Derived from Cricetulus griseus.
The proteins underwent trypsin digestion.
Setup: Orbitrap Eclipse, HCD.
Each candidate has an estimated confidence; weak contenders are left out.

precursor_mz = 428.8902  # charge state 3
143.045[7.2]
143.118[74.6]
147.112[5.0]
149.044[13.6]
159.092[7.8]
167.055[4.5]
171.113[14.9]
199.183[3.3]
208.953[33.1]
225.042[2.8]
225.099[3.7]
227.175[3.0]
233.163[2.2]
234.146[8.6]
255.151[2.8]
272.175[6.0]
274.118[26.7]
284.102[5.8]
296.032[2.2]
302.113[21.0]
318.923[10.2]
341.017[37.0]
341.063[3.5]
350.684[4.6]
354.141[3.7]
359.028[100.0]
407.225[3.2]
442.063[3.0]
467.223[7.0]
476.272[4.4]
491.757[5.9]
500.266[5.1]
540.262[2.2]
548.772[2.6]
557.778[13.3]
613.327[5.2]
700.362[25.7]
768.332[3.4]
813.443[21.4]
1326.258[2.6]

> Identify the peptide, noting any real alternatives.
GLDWLSHELSK
Est. probability: 0.99
Other candidates: nothing close

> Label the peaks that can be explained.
[(143.118, "a_2"), (147.112, "y_1"), (159.092, "Imm-W"), (171.113, "b_2"), (234.146, "y_2"), (350.684, "y_6++"), (354.141, "int(SHE)"), (407.225, "y_7++"), (467.223, "int(LSHE)"), (476.272, "y_4"), (491.757, "y_8-NH3++"), (500.266, "y_8++"), (548.772, "y_9-H2O++"), (557.778, "y_9++"), (613.327, "y_5"), (700.362, "y_6"), (813.443, "y_7")]

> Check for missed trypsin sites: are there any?
None present.